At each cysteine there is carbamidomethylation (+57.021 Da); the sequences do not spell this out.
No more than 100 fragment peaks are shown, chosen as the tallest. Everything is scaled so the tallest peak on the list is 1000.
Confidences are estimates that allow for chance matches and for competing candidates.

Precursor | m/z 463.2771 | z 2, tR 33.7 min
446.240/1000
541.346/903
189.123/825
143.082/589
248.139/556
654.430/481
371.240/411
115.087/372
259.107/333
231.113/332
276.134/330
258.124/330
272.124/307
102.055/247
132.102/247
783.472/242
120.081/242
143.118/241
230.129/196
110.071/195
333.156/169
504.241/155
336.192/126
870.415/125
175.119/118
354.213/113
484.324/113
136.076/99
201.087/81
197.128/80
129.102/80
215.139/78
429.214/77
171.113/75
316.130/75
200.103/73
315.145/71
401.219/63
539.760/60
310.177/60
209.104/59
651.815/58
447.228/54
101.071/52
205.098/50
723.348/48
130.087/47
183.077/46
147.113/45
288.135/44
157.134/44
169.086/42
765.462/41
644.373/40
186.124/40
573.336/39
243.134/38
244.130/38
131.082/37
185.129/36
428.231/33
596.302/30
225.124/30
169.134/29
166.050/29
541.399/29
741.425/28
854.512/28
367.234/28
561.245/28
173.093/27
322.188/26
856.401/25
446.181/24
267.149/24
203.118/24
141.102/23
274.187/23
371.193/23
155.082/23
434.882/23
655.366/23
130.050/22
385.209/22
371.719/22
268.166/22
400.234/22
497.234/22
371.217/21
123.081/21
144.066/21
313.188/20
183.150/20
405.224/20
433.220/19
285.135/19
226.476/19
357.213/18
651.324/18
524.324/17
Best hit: AAELGLPVR, very strong
PTMs: none | Molecular formula: C41H72N12O12 | Calculated monoisotopic mass: 924.5393 Da | Intensity explained: 34% | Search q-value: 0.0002
Marked peaks: y1 175.12, y2 274.19, y3 371.24, y4 484.32, y5 541.35, y6 654.43, y7 783.47, y8 854.51, b2 143.08, b3 272.12, b4 385.21, y3-NH3 354.21, y5-NH3 524.32, y7-H2O 765.46, a2 115.09, a3 244.13, a4 357.21, internal-GLP 268.17, internal-GLPV 367.23, internal-AELG 371.19, immonium E 102.06

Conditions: Protein cleavage by trypsin. These are HCD spectra acquired on Orbitrap Exploris 480.